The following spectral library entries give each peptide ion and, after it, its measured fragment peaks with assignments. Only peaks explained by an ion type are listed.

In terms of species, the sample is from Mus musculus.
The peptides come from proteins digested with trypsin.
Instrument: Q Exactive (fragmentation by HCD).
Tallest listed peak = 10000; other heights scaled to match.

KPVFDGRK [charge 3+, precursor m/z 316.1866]
84.081|10000 (Imm-K-17)
70.066|4326 (Imm-P)
622.329|2125 (y_5)
72.081|1595 (Imm-V)
360.234|1410 (y_3)
120.080|1190 (Imm-F)
180.621|1027 (y_3(2+))
129.102|854 (y_1-18)
721.396|756 (y_6)
475.262|617 (y_4)
409.728|484 (y_7(2+))
147.112|356 (y_1)
130.086|301 (y_1-17)
325.223|238 (b_3)
226.154|200 (b_2)
112.087|199 (Imm-R-17)
605.306|191 (y_5-17)
311.668|188 (y_5(2+))
88.039|172 (Imm-D)
604.320|163 (y_5-18)
101.107|151 (a_1)
307.213|136 (b_3-18)
273.488|114 (y_7(3+))
308.194|110 (b_3-17)
361.202|108 (y_6(2+))
Certainty: confident

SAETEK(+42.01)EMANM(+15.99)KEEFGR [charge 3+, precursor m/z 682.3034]
637.293|10000 (y_5)
660.970|7489 (precursor-64(3+))
508.251|6520 (y_4)
765.390|5893 (y_6)
379.208|4780 (y_3)
848.429|2360 (y_7-64)
456.715|2190 (y_7(2+))
232.140|1859 (y_2)
424.717|1736 (y_7-64(2+))
962.469|1683 (y_8-64)
175.118|1625 (y_1)
912.423|1603 (y_7)
159.076|1542 (b_2)
1033.508|1512 (y_9-64)
1097.508|1152 (y_9)
619.284|1117 (y_5-18)
Certainty: fairly confident
Other candidates: (+42.01)-SAETEKEMANM(+15.99)KEEFGR - doubtful

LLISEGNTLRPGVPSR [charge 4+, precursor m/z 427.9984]
199.180|10000 (a_2)
359.203|7944 (y_3)
676.856|6733 (y_13-18(2+) iso1)
676.357|5059 (y_13-18(2+))
175.119|4924 (y_1)
227.175|4775 (b_2)
441.270|4460 (y_8(2+))
612.346|3247 (y_6)
685.362|3198 (y_13(2+))
568.818|3025 (y_11-18(2+) iso1)
491.793|2847 (y_9(2+))
180.105|2529 (y_3(2+))
568.320|2507 (y_11-18(2+))
633.340|1952 (y_12-18(2+) iso1)
262.151|1925 (y_2)
577.325|1790 (y_11(2+))
342.176|1681 (y_3-17)
632.840|1580 (y_12-18(2+))
189.086|1382 (int SE-28)
201.123|1324 (int IS)
548.814|1251 (y_10(2+))
641.845|1245 (y_12(2+))
172.071|973 (int GN)
183.112|831 (int IS-18)
173.128|818 (int IS-28)
158.092|802 (y_1-17)
199.071|734 (int SE-18)
217.081|729 (int SE)
384.726|687 (y_7(2+))
Certainty: confident